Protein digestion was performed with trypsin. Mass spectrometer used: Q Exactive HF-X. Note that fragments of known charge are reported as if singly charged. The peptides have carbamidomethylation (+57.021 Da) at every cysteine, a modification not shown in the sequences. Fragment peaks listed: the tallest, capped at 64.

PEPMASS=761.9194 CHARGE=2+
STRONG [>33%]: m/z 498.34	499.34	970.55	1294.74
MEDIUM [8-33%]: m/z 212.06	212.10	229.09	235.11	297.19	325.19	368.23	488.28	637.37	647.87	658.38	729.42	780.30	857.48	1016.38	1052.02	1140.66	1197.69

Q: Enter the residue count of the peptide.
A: Residues: 15.

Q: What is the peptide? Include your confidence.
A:
1) NNPGGLLQAGIEIAR | 0.99

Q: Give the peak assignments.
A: 488.28 [y4], 658.38 [y6], 729.42 [y7], 857.48 [y8], 970.55 [y9], 1140.66 [y11], 1197.69 [y12], 1294.74 [y13], 647.87 [y13++], 229.09 [b2], 212.06 [b2-NH3], 212.10 [internal-NP], 325.19 [internal-PGGL]

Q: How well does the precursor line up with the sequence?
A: Calculated m/z 761.9204 implies an error of -1.4 ppm.